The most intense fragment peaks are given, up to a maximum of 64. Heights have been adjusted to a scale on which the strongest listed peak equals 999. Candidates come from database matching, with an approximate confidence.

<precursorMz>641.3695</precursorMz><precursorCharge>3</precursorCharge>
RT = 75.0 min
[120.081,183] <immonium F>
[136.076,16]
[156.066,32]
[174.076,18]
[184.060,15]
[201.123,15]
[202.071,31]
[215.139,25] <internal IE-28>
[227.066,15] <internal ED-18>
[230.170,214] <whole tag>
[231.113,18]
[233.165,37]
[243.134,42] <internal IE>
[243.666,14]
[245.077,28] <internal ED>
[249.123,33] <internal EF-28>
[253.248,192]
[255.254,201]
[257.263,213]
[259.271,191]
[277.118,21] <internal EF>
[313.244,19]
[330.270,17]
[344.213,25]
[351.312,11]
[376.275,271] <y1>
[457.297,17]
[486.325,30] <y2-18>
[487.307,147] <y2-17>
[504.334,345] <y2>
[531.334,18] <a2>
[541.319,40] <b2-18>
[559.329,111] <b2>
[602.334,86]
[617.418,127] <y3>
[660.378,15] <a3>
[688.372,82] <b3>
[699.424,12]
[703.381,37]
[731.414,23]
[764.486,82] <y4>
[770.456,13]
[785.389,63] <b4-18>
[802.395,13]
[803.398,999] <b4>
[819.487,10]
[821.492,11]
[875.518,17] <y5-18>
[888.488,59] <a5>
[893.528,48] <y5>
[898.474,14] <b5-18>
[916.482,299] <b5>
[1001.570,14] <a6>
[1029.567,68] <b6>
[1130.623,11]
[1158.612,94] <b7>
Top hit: (+229.16)-TK(+100.02)EDIIEFIQK(+229.16) - fairly high, 90%
Modified residues: a TMT 6/10/11-plex tag on the N-terminus, succinylation on K2 and a TMT 6/10/11-plex tag on K11
Elemental formula: C82[13C]8H146N16[15N]2O27
Theoretical neutral mass: 1921.0814 Da
Precursor error: +2.7 ppm
Intensity explained: 73%
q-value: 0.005
Order taken from the database: T1-K2

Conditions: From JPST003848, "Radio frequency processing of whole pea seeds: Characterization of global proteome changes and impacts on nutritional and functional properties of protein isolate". The sample originates from Lathyrus oleraceus subsp. oleraceus. Experimental condition: material: seed protein isolate. Digestion of the proteins employed trypsin. Mass spectrometer: Q Exactive.